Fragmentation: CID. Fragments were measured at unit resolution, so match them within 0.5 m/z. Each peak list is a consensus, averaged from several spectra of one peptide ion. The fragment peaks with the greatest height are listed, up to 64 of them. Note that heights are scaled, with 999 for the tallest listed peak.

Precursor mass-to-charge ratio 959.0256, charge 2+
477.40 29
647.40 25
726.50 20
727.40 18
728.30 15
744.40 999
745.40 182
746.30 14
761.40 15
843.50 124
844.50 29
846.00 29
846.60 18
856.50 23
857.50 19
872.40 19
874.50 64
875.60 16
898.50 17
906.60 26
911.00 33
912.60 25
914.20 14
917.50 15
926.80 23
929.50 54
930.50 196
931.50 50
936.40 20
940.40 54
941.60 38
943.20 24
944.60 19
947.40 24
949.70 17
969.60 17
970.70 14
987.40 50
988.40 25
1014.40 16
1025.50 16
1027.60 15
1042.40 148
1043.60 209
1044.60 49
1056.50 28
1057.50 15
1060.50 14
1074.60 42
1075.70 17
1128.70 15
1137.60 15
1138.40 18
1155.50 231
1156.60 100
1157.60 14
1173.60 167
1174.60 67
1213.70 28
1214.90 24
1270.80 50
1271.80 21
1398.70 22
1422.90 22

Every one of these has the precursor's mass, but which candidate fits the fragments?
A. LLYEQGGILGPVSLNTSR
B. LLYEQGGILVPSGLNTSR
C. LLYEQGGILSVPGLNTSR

Option C. How many b and y ions does each candidate match? 13 for A, 12 for B and 16 for C.

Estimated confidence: 99%
Matched peaks: 744.40 = y7 | 1043.60 = y10 | 930.50 = y9 | 745.40 = y7 13C | 1173.60 = b11 | 843.50 = y8 | 1174.60 = b11 13C | 874.50 = b8 | 931.50 = y9 13C | 1044.60 = y10 13C | 1074.60 = b10 | 844.50 = y8 13C | 477.40 = y4 | 846.00 = y16++ | 1056.50 = b10-H2O | 1213.70 = y12 | 912.60 = y9-H2O | 856.50 = b8-H2O | 1422.90 = b14-H2O | 1398.70 = y14 | 1075.70 = b10 13C | 875.60 = b8 13C